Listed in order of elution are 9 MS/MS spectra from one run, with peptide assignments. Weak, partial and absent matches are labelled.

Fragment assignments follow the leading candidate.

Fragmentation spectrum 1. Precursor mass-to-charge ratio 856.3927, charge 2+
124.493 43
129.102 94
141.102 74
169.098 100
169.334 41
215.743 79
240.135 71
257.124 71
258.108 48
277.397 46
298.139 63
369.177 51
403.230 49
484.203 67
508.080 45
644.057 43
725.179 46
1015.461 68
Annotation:
403.230 y3 +KQQ
1015.461 y9
169.098 b2 +AP
240.135 b3 +A
369.177 b4 +E
257.124 y2-18
258.108 y2-17
141.102 a2
298.139 PAE internal
484.203 PAEGE internal
Candidates, best first:
#1 APAEGEAAPAEGEEKQQ (confidence 90%)
PTMs: none | Theoretical neutral mass: 1710.7697 Da | Error: +0.7 ppm | Bond coverage: 5 of 16 | Termini: one end was not made by the enzyme

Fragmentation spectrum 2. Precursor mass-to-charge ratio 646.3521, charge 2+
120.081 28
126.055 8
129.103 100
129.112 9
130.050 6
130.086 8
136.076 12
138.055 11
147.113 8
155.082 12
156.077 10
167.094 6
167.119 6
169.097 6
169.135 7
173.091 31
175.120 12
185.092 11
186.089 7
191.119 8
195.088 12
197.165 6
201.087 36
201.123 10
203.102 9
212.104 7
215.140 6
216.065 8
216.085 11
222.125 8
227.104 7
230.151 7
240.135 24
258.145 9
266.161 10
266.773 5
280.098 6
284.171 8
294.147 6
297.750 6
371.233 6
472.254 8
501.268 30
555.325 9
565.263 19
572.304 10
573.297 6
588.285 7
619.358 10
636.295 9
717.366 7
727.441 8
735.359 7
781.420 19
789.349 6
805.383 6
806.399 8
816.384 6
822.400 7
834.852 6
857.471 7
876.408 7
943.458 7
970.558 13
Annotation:
147.113 y1 +K
294.147 y2 +M[+15.9949]
565.263 y5 +PSS
636.295 y6 +A
258.145 b2 +KE
371.233 b3 +I
727.441 b7
573.297 b11^2
129.103 y1-18
130.086 y1-17
501.268 y5-64
572.304 y6-64
857.471 y9-64
970.558 y10-64
240.135 b2-18
230.151 a2
Candidates, best first:
#1 KEITALAPSSM[+15.9949]K (confidence 70%)

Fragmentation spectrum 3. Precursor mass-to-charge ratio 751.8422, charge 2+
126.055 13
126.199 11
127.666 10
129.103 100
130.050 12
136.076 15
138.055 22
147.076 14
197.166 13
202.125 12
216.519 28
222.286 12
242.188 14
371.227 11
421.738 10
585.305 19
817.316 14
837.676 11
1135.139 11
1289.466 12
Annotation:
817.316 y7
242.188 b2 +KL
371.227 b3 +E
Candidates, best first:
#1 KLEDLSPSTHNM[+15.9949]D (confidence 85%)
PTMs: oxidation on M12 | Theoretical neutral mass: 1501.6719 Da | Error: -1.3 ppm | Bond coverage: 3 of 12 | Termini: one end was not made by the enzyme

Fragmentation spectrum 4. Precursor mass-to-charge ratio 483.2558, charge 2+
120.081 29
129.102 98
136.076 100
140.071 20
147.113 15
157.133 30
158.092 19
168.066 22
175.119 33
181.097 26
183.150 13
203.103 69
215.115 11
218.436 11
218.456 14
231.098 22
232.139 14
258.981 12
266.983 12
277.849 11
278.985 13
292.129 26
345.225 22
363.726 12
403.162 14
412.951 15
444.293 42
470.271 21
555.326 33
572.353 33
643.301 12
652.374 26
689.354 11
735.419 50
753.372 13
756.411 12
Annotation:
175.119 y1 +R
232.139 y2 +G
345.225 y3 +I
444.293 y4 +V
572.353 y5 +Q
735.419 y6 +Y
231.098 b2 +TE
158.092 y1-17
215.115 y2-17
555.326 y5-17
203.103 a2
292.129 YQ internal
136.076 Y immonium
Candidates, best first:
#1 TEYQVIGR (confidence 99%)
PTMs: none | Theoretical neutral mass: 964.4978 Da | Error: -0.8 ppm | Bond coverage: 6 of 7 | Termini: one end was not made by the enzyme

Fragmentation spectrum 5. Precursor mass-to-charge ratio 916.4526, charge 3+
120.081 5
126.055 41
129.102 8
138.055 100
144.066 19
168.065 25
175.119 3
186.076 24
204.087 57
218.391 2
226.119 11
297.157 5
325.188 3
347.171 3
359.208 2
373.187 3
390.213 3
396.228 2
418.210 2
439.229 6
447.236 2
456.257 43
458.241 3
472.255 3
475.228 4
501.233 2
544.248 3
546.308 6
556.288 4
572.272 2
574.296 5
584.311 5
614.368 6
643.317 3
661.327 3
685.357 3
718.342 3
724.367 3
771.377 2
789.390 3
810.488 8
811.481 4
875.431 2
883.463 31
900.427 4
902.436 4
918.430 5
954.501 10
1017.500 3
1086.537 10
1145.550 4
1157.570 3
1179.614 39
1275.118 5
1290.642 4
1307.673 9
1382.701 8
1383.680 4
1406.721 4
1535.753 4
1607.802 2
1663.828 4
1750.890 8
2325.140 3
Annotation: -
Candidates, best first: no confident match

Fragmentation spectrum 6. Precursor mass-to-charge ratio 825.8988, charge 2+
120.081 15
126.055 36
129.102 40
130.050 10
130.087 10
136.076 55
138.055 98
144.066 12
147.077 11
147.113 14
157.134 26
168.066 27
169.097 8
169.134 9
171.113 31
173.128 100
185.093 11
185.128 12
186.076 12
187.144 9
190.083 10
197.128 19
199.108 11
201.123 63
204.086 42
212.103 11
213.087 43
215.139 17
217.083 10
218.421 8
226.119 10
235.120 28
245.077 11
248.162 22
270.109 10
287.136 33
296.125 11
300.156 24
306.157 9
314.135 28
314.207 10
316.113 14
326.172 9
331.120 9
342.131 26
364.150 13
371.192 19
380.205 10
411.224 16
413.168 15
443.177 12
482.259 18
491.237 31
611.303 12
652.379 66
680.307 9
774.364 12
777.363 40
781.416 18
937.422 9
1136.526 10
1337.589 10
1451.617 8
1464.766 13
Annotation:
190.083 y2 +NG
287.136 y3 +P
680.307 y7
777.363 y8 +P
1337.589 y13
201.123 b2 +TV
314.207 b3 +I
270.109 y3-17
173.128 a2
306.157 PHA internal
491.237 PHAGQ internal
Candidates, best first:
#1 TVITESGWPHAGQPNG (confidence 65%)

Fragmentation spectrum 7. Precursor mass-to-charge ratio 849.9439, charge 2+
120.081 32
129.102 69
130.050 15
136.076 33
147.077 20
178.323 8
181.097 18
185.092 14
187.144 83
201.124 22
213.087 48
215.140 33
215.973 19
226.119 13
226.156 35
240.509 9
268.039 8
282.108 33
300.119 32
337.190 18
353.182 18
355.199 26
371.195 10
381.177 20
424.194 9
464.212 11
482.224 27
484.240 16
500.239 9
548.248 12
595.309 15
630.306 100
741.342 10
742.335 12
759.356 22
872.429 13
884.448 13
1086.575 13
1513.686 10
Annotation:
147.077 y1 +Q
630.306 y5
759.356 y6 +E
872.429 y7 +I
1086.575 y9 +TI
215.140 b2 +TL
130.050 y1-17
741.342 y6-18
742.335 y6-17
595.309 b6-18
187.144 a2
282.108 PDS-18 internal
300.119 PDS internal
337.190 EPK-18 internal
355.199 EPK internal
484.240 EPKE internal
500.239 PDSVT internal
Candidates, best first:
#1 TLPDSVTIIEPKEEQ (confidence 90%)
PTMs: none | Theoretical neutral mass: 1697.8723 Da | Error: +0.5 ppm | Bond coverage: 6 of 14 | Termini: one end was not made by the enzyme

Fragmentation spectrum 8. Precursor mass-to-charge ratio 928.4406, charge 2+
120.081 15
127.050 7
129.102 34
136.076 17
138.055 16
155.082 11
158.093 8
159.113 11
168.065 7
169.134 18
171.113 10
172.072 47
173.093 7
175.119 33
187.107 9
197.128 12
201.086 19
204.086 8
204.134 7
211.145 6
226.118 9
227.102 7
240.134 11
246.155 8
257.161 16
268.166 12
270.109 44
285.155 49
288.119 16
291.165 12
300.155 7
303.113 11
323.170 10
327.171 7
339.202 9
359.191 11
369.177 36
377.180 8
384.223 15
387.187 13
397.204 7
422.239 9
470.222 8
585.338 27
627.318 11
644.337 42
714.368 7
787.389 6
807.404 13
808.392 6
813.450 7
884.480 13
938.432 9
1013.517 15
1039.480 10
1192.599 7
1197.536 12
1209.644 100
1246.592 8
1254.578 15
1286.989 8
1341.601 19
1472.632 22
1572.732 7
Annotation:
175.119 y1 +R
377.180 y3 +SD
644.337 y6 +PGI
807.404 y7 +Y
938.432 y8 +M
1039.480 y9 +T
1197.536 y11 +GT
1254.578 y12 +G
1341.601 y13 +S
1472.632 y14 +M
172.072 b2 +GN
285.155 b3 +I
384.223 b4 +V
158.093 y1-17
627.318 y6-17
257.161 a3
268.166 PGI internal
470.222 PGISD internal
136.076 Y immonium
Candidates, best first:
#1 GNIVMSGGTTMYPGISDR (confidence 99%)
PTMs: none | Theoretical neutral mass: 1854.8604 Da | Error: +3.4 ppm | Bond coverage: 12 of 17 | Termini: one end was not made by the enzyme

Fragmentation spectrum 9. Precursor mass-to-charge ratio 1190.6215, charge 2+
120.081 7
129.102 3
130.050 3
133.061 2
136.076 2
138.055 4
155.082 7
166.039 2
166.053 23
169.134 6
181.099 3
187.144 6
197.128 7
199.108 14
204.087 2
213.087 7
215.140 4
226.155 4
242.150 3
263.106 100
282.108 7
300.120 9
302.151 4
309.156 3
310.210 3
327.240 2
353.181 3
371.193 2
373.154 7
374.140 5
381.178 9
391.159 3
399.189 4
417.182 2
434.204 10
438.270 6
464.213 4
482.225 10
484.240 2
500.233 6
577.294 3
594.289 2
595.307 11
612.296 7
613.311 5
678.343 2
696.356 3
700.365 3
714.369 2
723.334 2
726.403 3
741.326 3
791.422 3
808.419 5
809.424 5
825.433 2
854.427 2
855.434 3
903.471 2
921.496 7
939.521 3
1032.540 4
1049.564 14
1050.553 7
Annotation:
166.053 y1 +M[+15.9949]
263.106 y2 +P
391.159 y3 +Q
700.365 y6 +PVL
215.140 b2 +TL
613.311 b6
714.369 b7 +T
199.108 y2-64
373.154 y3-18
374.140 y3-17
825.433 y14-17^2
197.128 b2-18
595.307 b6-18
696.356 b7-18
1050.553 b19-18^2
187.144 a2
213.087 PD internal
226.155 PK internal
242.150 LQ internal
282.108 PDS-18 internal
300.120 PDS internal
310.210 PVL internal
399.189 PDSV internal
438.270 QPVL internal
484.240 EPKE internal
500.233 PDSVT internal
612.296 PKEEQ internal
Candidates, best first:
#1 TLPDSVTIIEPKEEQPVLQPM[+15.9949] (confidence 45%)

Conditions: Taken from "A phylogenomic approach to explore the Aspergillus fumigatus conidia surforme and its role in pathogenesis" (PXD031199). Trypsin shaving of the conidial surface of four Aspergillus species (A. fumigatus, A. fischeri, A. oerlinghausenensis, A. lentulus) in resting and swollen (4 h germinated) conidia. The aim is to find surface proteins unique to A. fumigatus. Three biological replicates per species. Trypsin shaving of 1e9 conidia for 5 min at 37 C, filtered, acidified, dried; nanoLC (C18, 90 min gradient) on Q Exactive HF, Top15 DDA, positive mode. Sample conditions: material: conidial surface peptides (trypsin shaving); medium: potato dextrose agar. The protease used was trypsin. Mass spectrometer used: Q Exactive HF.